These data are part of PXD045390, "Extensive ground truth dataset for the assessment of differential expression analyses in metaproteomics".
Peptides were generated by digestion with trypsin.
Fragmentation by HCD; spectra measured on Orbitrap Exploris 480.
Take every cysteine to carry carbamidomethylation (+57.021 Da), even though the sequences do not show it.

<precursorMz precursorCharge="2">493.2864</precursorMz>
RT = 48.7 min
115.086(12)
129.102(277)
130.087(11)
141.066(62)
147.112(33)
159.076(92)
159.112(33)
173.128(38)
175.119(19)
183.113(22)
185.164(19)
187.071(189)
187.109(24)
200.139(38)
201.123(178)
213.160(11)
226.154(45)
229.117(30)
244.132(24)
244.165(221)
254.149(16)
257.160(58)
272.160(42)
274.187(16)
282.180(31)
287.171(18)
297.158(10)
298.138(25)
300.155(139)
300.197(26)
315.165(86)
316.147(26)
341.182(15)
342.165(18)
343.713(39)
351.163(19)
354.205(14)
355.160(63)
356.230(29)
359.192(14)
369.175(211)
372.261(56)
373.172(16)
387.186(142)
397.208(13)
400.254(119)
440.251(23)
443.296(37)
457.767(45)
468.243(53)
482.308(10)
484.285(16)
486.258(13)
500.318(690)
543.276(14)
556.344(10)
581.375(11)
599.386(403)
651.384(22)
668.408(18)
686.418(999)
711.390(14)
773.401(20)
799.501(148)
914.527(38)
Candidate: ADISVGAKPK
ID confidence: high, 99%
Mods: none | Monoisotopic mass: 984.5604 Da | Mass error: -2.2 ppm | Share of listed intensity explained: 90% | Bond coverage: 9 of 9 | Observed mass: 984.558 Da | Residues the ladder does not order: none
Peak identities:
y1: 147.112
y2: 244.165
y3: 372.261
y4: 443.296
y5: 500.318
y6: 599.386
y6++: 300.197
y7: 686.418
y7++: 343.713
y8: 799.501
y8++: 400.254
y9: 914.527
y9++: 457.767
b2: 187.071
b3: 300.155
b4: 387.186
b5: 486.258
b6: 543.276
y1-H2O: 129.102
y1-NH3: 130.087
y2-H2O: 226.154
y7-H2O: 668.408
b4-H2O: 369.175
b5-H2O: 468.243
a2: 159.076
a3: 272.160
a4: 359.192
precursor-H2O++: 484.285
int(SV-CO): 159.112
int(IS-CO): 173.128
int(IS-H2O): 183.113
int(SV): 187.109
int(AK): 200.139
int(IS): 201.123
int(DI): 229.117
int(GAK): 257.160
int(DIS-H2O): 298.138
int(SVGA): 315.165
int(DIS): 316.147
int(VGAK): 356.230